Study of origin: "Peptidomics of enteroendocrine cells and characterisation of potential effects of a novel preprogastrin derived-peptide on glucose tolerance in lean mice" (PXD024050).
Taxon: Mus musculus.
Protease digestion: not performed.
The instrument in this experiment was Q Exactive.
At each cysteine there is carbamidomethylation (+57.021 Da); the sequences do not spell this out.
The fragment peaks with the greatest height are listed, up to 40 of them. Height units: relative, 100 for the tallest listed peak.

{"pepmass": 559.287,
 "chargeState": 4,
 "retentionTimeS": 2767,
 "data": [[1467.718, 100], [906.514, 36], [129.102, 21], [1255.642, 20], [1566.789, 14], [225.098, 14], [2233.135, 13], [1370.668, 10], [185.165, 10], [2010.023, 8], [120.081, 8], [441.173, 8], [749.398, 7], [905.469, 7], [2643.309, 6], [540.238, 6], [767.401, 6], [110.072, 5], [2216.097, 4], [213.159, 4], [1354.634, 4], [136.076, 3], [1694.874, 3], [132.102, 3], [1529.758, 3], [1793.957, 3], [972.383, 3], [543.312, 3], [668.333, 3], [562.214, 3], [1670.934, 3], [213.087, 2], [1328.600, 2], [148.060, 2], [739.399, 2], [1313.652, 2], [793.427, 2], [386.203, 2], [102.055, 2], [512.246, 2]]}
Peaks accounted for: 132.102 (y1 +L); 906.514 (y7); 1255.642 (y10 +FSD); 1370.668 (y11 +D); 1467.718 (y12 +P); 1566.789 (y13 +V); 1694.874 (y14 +K); 1793.957 (y15 +V); 2010.023 (y17 +TD); 225.098 (b2 +SH); 441.173 (b4 +TD); 540.238 (b5 +V); 668.333 (b6 +K); 767.401 (b7 +V); 1328.600 (b12); 213.159 (y2-H2O); 749.398 (b7-H2O); 512.246 (a5); 213.087 (internal PD); 562.214 (internal PDFSD); 102.055 (immonium E); 110.072 (immonium H); 120.081 (immonium F); 136.076 (immonium Y)
Likeliest peptide: SHTDVKVPDFSDYRRAEVL [99%]
Monoisotopic mass: 2233.1127 Da | Share of listed intensity explained: 76% | Backbone bonds with an ion: 9 of 18 | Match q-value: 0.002 | Protein's organism: Mus musculus | Neutral mass: 2233.119 Da